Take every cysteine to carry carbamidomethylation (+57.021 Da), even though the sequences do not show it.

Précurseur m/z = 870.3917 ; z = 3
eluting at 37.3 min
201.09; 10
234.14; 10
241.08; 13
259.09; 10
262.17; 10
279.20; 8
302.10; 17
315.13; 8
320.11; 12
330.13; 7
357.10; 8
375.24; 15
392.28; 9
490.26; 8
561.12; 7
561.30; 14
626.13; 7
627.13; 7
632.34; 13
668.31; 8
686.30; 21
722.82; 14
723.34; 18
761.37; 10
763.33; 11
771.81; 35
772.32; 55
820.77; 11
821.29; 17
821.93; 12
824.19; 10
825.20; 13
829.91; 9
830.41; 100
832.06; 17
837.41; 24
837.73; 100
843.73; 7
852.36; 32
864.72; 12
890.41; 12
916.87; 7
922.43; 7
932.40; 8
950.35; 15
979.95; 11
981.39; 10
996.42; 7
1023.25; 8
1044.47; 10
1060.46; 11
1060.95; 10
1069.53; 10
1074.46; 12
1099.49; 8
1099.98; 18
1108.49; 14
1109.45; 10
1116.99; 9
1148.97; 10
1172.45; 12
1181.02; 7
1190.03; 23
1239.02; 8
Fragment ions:
279.20 → y2
392.28 → y3
1069.53 → y8
830.41 → y13++
1239.02 → y19++
668.31 → b5
950.35 → b7
916.87 → b14++
981.39 → b15++
1109.45 → b17++
262.17 → y2-NH3
922.43 → y15-H3PO4++
979.95 → y16-H3PO4++
1044.47 → y17-H3PO4++
1108.49 → y18-H3PO4++
1148.97 → y18-NH3++
1190.03 → y19-H3PO4++
852.36 → b7-H3PO4
932.40 → b15-H3PO4++
996.42 → b16-H3PO4++
1060.46 → b17-H3PO4++
1116.99 → b18-H3PO4++
1181.02 → b19-H3PO4++
837.73 → precursor-H3PO4+++
864.72 → precursor-NH3+++
241.08 → internal EE-H2O
259.09 → internal EE
First choice: K[+4.0251]YQEDS[+79.9663]DPER[+6.0201]SDYEEQQLQK[+4.0251], probability 99%
PTMs: a SILAC label on K1, phosphorylation on S6, a heavy SILAC label on R10 and a SILAC label on K20; Intensity explained: 48%; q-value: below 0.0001; Protein: RNA demethylase ALKBH5 (ALKBH5, Q6P6C2); Precursor neutral mass: 2608.153 Da

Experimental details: The sample was sourced from Homo sapiens. enzyme=trypsin. The fragmentation method was HCD, and the measurements were made on Q Exactive HF-X.